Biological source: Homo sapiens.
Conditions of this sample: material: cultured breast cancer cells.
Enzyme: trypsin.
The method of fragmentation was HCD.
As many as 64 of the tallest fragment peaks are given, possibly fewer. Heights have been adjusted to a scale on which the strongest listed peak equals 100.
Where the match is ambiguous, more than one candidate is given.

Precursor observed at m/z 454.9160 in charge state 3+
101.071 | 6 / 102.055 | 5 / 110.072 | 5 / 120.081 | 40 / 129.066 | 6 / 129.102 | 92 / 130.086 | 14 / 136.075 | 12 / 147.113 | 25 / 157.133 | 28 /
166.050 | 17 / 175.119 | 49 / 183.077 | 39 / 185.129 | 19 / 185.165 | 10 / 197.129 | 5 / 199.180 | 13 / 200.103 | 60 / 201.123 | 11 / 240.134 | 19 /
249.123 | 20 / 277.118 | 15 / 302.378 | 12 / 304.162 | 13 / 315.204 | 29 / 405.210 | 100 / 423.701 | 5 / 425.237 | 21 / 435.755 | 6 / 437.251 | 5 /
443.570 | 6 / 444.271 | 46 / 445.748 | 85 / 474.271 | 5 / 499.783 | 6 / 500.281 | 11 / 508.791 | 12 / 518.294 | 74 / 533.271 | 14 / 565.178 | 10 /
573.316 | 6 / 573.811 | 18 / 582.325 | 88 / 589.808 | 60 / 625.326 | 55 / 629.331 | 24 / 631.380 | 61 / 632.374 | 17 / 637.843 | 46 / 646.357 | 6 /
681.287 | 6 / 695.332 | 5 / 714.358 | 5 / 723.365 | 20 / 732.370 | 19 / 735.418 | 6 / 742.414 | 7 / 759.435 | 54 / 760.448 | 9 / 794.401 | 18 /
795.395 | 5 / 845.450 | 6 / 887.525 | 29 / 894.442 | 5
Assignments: y1 +R 175.119 | y2 +E 304.162 | y3 +T 405.210 | y4 +L 518.294 | y5 +L 631.380 | y6 +Q 759.435 | y7 +K 887.525 | y7^2 444.271 | y8^2 +E 508.791 | y9^2 +F 582.325 | y10^2 +Q 646.357 | b2 +AQ 200.103 | b6 732.370 | b7 +L 845.450 | y4-H2O 500.281 | y6-NH3 742.414 | y7-NH3^2 435.755 | y8-H2O^2 499.783 | y9-H2O^2 573.316 | y9-NH3^2 573.811 | y10-NH3^2 637.843 | b2-NH3 183.077 | b6-H2O 714.358 | int(FE-CO) 249.123 | int(FE) 277.118 | int(QFEK) 533.271 | Imm-Q 101.071 | Imm-E 102.055 | Imm-F 120.081
Possible sequences:
#1 AQFEKQLLTER, confident
PTMs: none | Error: -3.0 ppm | Intensity explained: 56% | Observed mass: 1361.726 Da | Order taken from the database: none